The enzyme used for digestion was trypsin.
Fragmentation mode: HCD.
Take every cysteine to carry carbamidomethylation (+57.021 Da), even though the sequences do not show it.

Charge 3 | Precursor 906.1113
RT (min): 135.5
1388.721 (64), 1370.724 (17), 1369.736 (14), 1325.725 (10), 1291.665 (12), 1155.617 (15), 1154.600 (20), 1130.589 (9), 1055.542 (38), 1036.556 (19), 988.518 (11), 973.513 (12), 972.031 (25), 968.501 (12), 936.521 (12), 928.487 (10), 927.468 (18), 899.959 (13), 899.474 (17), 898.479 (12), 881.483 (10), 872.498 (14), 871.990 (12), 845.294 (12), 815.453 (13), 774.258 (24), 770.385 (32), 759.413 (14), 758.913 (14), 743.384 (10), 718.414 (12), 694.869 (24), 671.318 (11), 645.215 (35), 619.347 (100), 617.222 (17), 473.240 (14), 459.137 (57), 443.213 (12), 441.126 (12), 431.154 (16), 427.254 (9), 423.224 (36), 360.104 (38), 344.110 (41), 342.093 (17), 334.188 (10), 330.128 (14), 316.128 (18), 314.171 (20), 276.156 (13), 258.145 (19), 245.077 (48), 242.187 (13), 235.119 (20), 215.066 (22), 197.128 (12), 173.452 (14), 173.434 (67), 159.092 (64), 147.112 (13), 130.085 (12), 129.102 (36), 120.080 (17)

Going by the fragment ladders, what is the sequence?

At charge 3+, a precursor m/z of 906.1113 gives a neutral mass of 2715.312 Da.

We read the y series from the C-terminus, starting from water plus a proton (19.018):
y1 147.112: +128.094 = K
y2 276.156: +129.044 = E
y3 423.224: +147.068 = F
y5 619.347: +196.123 = possibly P + V
y6 718.414: +99.067 = V
y7 881.483: +163.069 = Y
y8 968.501: +87.018 = S
y9 1055.542: +87.041 = S
y10 1154.600: +99.058 = V
y11 1291.665: +137.065 = H
y12 1388.721: +97.056 = P
From: last y ion; to: whole peptide (MH+); difference: 1327.60 = a gap, left open

From a start of one proton (1.007), the b ions read from the N-terminal end:
b ion 215.066: +214.059 = a gap, left open
b ion 344.110: +129.044 = E
b ion 459.137: +115.027 = D
b ion 645.215: +186.078 = W
b ion 774.258: +129.043 = E
b ion 845.294: +71.036 = A

Across the two ladders, b 845.294 to the complement of y 1388.721: 483.31 = a gap, left open

So far the sequence reads [gap 214.059]EDWEA[gap 483.31]PHVSSYV[gap 196.123]FEK, with masses in place of the unread parts.

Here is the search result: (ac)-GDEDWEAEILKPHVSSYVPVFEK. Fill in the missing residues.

Gap 214.059 -> (ac)-GD (214.059)
Gap 483.31 -> EILK (483.306)
Gap 196.123 -> PV (196.121)
Calculated mass 2715.307 Da; observed 2715.312 Da.

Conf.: very high
Peak annotations:
- 120.080: imm F
- 129.102: y_1-H2O
- 130.085: y_1-NH3
- 147.112: y_1
- 159.092: imm W
- 197.128: internal-VP
- 215.066: b_2
- 235.119: internal-PH
- 242.187: internal-LK
- 245.077: internal-DE
- 258.145: y_2-H2O
- 276.156: y_2
- 314.171: internal-AEI
- 316.128: internal-WE
- 330.128: internal-EAE
- 334.188: internal-PHV
- 342.093: internal-DED-H2O
- 344.110: b_3
- 360.104: internal-DED
- 423.224: y_3
- 427.254: internal-AEIL
- 431.154: internal-EDW
- 441.126: b_4-H2O
- 443.213: internal-EAEI
- 459.137: b_4
- 473.240: internal-PVFE
- 617.222: a_5
- 619.347: y_5
- 645.215: b_5
- 671.318: internal-PHVSSY
- 694.869: y_12²⁺
- 718.414: y_6
- 758.913: y_13²⁺
- 759.413: y_13²⁺ isotope
- 774.258: b_6
- 815.453: y_14²⁺
- 845.294: b_7
- 871.990: y_15²⁺
- 872.498: y_15²⁺ isotope
- 881.483: y_7
- 936.521: y_16²⁺
- 968.501: y_8
- 972.031: y_17²⁺
- 1036.556: y_18²⁺
- 1055.542: y_9
- 1154.600: y_10
- 1291.665: y_11
- 1388.721: y_12